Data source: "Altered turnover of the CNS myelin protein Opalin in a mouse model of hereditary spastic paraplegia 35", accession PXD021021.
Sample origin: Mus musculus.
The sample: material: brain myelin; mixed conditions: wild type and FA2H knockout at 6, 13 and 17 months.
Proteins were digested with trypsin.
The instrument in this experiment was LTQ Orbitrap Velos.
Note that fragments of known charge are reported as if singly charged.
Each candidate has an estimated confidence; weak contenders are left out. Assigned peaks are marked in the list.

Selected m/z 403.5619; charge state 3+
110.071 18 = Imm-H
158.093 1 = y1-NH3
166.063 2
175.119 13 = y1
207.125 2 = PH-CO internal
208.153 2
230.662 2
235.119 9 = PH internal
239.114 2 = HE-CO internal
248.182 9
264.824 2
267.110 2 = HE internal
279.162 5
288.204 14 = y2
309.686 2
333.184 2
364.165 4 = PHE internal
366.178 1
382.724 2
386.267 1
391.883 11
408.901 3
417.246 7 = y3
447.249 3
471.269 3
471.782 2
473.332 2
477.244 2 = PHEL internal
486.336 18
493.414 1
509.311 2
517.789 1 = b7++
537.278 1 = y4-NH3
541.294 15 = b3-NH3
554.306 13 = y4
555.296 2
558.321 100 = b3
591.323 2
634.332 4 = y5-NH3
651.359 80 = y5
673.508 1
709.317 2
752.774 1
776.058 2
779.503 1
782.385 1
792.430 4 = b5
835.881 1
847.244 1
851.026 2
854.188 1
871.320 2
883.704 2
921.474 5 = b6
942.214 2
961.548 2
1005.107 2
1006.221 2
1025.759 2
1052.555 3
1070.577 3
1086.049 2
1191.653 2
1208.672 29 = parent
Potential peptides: {"(tmt)-RGDPHELR": "confident, 99%"}
Mods: a TMT 6/10/11-plex tag on the N-terminus | Precursor error: +1.2 ppm | Cleavages seen: 5 of 7 | Protein match: Electrogenic aspartate/glutamate antiporter SLC25A12, mitochondrial (Slc25a12, Q8BH59) | Precursor neutral mass: 1207.664 Da